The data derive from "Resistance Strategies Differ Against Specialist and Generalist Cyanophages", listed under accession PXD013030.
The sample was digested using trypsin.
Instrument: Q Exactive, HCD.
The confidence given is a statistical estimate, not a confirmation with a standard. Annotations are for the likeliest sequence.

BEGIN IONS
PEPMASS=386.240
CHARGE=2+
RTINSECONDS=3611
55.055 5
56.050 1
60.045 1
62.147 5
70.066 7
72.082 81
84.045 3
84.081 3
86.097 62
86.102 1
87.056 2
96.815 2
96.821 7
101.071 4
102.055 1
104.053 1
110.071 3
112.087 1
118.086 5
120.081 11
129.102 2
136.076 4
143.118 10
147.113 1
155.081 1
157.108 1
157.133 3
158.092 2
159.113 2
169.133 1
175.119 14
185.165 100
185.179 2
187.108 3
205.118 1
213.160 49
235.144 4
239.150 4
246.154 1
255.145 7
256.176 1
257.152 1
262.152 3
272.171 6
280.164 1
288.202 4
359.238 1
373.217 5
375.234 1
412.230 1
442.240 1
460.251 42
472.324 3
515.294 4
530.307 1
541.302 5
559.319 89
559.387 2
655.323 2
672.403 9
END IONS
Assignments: 60.045: immonium S | 70.066: immonium P | 72.082: immonium V | 86.097: immonium L/I | 112.087: immonium R-NH3 | 157.108: y1-H2O | 158.092: y1-NH3 | 159.113: int(VS-CO) | 175.119: y1 | 185.165: a2 | 187.108: int(VS) | 213.160: b2 | 255.145: y2-NH3 | 272.171: y2 | 280.164: y5++ | 373.217: y3 | 442.240: y4-H2O | 460.251: y4 | 559.319: y5 | 672.403: y6
Match: VLVSTPR 99%
Residues whose order the peaks leave open: none